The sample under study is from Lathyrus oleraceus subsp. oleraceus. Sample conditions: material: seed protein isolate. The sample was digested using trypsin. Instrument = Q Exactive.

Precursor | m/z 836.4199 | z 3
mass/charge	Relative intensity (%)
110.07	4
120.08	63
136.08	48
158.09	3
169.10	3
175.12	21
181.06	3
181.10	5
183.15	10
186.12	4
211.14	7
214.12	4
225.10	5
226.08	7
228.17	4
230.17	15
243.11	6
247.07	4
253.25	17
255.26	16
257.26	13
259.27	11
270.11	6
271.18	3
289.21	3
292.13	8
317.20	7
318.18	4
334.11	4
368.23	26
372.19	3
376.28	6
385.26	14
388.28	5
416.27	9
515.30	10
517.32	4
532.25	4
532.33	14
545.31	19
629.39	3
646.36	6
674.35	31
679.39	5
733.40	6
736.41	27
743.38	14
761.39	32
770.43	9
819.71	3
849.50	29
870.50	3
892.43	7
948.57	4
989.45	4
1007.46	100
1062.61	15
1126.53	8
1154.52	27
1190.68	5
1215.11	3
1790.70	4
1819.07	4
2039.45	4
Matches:
1) (+229.16)-SVEESMDFYQNVLGFFPIR 0.99
Modifications: a TMT 6/10/11-plex tag on the N-terminus; Chemical formula: C113[13C]4H172N25[15N]O33S; Precursor error: -1.1 ppm; Explained intensity: 82%; Backbone bonds with an ion: 17 of 18; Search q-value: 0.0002; Protein's organism: Pisum sativum; Neutral mass: 2506.238 Da; Residues whose order the peaks leave open: P17-I18
What each peak is: y1 (175.12); y3 (385.26); y4 (532.33); y5 (679.39); y6 (736.41); y7 (849.50); y8 (948.57); y9 (1062.61); y10 (1190.68); b1 (317.20); b2 (416.27); b3 (545.31); b4 (674.35); b5 (761.39); b6 (892.43); b7 (1007.46); b8 (1154.52); y1-NH3 (158.09); y2-NH3 (271.18); y3-NH3 (368.23); y4-NH3 (515.30); b5-H2O (743.38); b7-H2O (989.45); a1 (289.21); a2 (388.28); a3 (517.32); a4 (646.36); a5 (733.40); a8 (1126.53); internal-PI-CO (183.15); internal-NV-CO (186.12); internal-PI (211.14); internal-NV (214.12); internal-QN (243.11); internal-MD (247.07); internal-YQ (292.13); internal-LGF (318.18); internal-SMD (334.11); Imm-F (120.08); Imm-Y (136.08); tag ion (230.17)